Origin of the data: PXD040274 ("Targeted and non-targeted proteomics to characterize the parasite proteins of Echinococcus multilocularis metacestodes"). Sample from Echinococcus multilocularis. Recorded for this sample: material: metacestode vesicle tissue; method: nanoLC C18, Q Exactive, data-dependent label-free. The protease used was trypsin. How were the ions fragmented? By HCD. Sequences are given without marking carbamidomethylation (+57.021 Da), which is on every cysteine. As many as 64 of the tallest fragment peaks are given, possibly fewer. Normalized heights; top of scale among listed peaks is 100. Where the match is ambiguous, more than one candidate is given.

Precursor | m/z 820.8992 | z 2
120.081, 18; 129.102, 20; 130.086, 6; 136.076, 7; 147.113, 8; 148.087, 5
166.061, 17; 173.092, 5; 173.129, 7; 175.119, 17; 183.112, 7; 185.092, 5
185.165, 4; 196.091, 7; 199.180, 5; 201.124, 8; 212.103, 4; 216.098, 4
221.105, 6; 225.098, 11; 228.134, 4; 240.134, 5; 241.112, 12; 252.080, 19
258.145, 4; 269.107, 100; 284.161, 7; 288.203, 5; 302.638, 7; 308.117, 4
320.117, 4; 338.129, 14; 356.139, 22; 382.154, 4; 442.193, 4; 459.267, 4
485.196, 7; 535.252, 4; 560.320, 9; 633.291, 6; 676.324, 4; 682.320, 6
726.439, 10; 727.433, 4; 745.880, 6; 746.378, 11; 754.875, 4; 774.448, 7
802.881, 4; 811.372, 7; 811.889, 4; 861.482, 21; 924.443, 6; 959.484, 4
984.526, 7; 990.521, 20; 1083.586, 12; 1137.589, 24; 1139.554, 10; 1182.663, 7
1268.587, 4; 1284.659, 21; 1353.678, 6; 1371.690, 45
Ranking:
1. VTTAESQLEFEMQK (98%)
Modifications: none
Chemical formula: C70H113N17O26S
Calculated mass: 1639.7763 Da
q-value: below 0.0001
From protein: Antigen II/3 (elp, Q05768)
Organism: Echinococcus multilocularis
Order taken from the database: V1-T2, T3-A4, S6-Q7, E11-Q13
Peak assignments:
| m/z | ion |
|---|---|
| 147.11 | y1 |
| 535.25 | y4 |
| 682.32 | y5 |
| 811.37 | y6 |
| 924.44 | y7 |
| 1139.55 | y9 |
| 1268.59 | y10 |
| 201.12 | b2 |
| 959.48 | b9 |
| 129.10 | y1-18 |
| 130.09 | y1-17 |
| 258.15 | y2-17 |
| 183.11 | b2-18 |
| 284.16 | b3-18 |
| 173.13 | a2 |
| 811.89 | p-18^2 |
| 120.08 | imm. F |
Further peaks fit a co-eluting peptide: MHSFFESTITGLNR, charge 2, m/z 820.40; its peaks: y1 175.12, b2 269.11, b3 356.14, y4 459.27, y5 560.32, y7 774.45, y8 861.48, y9 990.52, y10 1137.59, y11 1284.66, y12 1371.69